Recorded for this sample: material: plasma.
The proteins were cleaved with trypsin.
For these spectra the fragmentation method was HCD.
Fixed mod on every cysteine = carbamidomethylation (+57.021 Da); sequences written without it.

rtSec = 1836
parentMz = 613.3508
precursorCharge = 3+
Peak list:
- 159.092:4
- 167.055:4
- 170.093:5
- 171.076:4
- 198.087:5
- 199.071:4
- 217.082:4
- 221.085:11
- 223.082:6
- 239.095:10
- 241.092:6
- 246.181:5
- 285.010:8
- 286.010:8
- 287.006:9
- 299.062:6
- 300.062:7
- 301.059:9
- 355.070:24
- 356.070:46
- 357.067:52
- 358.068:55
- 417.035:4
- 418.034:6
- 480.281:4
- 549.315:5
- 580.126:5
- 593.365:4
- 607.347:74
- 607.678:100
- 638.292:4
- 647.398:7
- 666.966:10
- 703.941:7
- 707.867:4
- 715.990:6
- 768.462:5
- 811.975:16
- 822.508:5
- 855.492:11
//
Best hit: QSSEITRTITKLSFVK, 0.99
Modified residues: none
Chemical formula: C81H140N22O26
Calculated mass: 1837.0309 Da
Explained intensity: 44%
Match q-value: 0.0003
Observed mass: 1837.031 Da
Order taken from the database: T6-I9, T10-K11, S13-F14, V15-K16
Explained peaks: 607.678 prec-17^3 | 607.347 prec-18^3 | 811.975 y14^2 | 855.492 y15^2 | 647.398 y11^2 | 703.941 y12^2 | 768.462 y13^2 | 246.181 y2 | 198.087 b2-18 | 822.508 y7 | 199.071 b2-17 | 217.082 int. SE | 593.365 y5 | 480.281 y4